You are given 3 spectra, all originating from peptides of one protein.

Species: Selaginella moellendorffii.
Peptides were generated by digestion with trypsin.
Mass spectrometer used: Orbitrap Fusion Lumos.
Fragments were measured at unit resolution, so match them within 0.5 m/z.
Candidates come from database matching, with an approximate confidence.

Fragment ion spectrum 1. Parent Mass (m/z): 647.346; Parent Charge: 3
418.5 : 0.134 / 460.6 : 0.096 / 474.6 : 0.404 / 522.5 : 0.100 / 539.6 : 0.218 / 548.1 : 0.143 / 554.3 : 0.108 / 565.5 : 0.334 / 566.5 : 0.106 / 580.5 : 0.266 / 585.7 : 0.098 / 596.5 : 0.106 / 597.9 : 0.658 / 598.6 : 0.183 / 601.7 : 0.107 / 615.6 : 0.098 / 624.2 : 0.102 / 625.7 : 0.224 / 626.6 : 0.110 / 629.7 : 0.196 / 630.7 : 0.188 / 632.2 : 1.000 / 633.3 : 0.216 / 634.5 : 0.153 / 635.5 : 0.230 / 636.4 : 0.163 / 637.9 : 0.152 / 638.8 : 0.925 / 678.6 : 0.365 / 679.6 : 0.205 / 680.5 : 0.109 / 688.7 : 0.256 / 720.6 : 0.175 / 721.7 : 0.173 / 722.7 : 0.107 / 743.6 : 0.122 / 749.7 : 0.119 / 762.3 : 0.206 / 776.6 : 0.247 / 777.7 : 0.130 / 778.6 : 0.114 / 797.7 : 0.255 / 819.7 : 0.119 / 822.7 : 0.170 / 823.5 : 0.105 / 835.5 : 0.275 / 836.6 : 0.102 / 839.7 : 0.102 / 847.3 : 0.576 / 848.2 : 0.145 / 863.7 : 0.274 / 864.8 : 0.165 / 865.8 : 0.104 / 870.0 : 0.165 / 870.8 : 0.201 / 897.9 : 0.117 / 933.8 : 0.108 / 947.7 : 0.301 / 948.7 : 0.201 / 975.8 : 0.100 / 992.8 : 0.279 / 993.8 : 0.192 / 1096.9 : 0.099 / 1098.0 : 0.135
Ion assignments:
632.2	b13^2+
847.3	b17^2+
678.6	y6
565.5	y5
992.8	y9
835.5	b9
863.7	y8
688.7	b14^2+
797.7	b16^2+
539.6	b11^2+
762.3	b15^2+
679.6	y6 isotope
993.8	y9 isotope
864.8	y8 isotope
418.5	y4
749.7	y7
897.9	b18^2+
566.5	y5 isotope
596.5	b12^2+
836.6	b9 isotope
Likeliest peptide: DNHIAVAGGIENAIFAVTK (0.99)

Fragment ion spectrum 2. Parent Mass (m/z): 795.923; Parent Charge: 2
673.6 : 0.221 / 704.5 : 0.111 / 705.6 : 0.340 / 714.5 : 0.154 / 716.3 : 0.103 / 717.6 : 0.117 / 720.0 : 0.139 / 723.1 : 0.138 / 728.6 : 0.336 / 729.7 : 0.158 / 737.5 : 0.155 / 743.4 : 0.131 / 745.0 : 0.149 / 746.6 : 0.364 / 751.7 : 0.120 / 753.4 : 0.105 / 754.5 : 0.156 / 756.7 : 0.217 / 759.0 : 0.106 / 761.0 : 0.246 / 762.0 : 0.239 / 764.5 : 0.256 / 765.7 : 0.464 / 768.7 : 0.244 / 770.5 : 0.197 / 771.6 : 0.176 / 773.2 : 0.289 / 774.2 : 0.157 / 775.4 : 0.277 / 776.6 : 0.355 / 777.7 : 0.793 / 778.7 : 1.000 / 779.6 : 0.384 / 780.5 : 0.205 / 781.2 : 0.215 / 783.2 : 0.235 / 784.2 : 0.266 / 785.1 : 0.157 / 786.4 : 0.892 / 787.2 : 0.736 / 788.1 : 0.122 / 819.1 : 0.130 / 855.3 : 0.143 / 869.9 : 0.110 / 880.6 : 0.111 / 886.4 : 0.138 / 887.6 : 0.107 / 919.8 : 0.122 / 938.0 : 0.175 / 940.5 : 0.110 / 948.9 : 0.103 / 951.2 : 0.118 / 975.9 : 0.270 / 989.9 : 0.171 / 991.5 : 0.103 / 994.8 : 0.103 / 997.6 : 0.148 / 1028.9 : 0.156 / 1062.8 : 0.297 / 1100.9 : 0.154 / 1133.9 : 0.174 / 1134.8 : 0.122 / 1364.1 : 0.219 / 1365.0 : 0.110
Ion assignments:
746.6	y15^2+
705.6	y7
1062.8	y11
975.9	y10
673.6	b7
1364.1	y14
770.5	b8-NH3
1133.9	y12
1100.9	b11
1134.8	y12 isotope
1365.0	y14 isotope
Likeliest peptide: VQTEASGNVTLSTVGK (0.98)

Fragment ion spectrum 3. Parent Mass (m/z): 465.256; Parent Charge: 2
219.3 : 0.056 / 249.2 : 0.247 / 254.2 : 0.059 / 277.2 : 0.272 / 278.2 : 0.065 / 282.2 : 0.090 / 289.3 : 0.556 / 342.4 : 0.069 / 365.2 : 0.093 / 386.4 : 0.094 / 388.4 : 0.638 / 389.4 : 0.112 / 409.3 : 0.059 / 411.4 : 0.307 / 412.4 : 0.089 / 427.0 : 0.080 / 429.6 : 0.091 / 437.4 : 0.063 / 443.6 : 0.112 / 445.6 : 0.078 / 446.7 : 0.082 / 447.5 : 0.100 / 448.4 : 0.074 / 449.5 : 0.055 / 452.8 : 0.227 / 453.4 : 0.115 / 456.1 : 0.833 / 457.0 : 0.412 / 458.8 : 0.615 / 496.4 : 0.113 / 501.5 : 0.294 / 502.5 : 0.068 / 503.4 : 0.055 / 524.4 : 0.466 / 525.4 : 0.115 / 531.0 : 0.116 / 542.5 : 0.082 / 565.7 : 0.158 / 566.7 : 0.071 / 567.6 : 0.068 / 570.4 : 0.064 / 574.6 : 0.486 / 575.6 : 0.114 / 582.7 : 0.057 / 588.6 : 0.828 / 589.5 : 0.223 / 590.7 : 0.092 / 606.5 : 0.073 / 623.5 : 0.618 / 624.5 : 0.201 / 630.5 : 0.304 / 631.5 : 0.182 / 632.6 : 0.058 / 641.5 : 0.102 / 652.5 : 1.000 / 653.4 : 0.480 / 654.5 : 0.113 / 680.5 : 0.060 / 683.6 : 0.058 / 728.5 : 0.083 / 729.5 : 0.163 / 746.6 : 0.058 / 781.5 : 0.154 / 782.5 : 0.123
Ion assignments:
456.1	p-H2O^2+
388.4	y4
289.3	y3
524.4	b5-H2O
630.5	y6
501.5	y5
729.5	y7
525.4	b5-H2O isotope
389.4	y4 isotope
641.5	b6
282.2	b3-H2O
542.5	b5
502.5	y5 isotope
680.5	b7-H2O
Likeliest peptide: EAVEIVGGR (0.99)

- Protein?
  Nicotinate-nucleotide pyrophosphorylase [carboxylating] (SELMODRAFT_229197, D8S6B4).

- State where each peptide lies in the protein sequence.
  DNHIAVAGGIENAIFAVTK (182-200), EAVEIVGGR (257-265), VQTEASGNVTLSTVGK (266-281).

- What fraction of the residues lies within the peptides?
  Covered residues: 44/323 (14%).